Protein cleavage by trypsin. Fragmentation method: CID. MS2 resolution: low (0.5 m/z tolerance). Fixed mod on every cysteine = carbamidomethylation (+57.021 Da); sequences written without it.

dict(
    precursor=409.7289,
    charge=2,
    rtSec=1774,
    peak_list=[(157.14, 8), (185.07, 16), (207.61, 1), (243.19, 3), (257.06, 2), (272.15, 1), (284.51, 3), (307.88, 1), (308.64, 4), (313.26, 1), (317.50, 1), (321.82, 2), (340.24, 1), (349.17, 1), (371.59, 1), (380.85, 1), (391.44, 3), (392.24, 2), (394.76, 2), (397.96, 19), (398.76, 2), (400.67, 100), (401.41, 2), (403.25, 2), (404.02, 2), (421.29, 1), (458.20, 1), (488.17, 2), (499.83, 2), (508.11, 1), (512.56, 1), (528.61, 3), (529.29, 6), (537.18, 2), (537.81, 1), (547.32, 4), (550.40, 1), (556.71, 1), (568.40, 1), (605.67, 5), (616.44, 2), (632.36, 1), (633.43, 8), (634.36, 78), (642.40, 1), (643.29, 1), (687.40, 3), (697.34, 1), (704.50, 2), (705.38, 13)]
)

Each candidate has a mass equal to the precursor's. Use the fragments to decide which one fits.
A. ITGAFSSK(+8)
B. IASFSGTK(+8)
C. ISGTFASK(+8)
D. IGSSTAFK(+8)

B, peptide IASFSGTK(+8).

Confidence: 0.99
Annotation: {"a2+": 157.14, "b2+": 185.07, "y6-H2O++": 308.64, "precursor-H2O++": 400.67, "y5-H2O+": 529.29, "y5+": 547.32, "y6+": 634.36, "y7-H2O+": 687.40, "y7+": 705.38}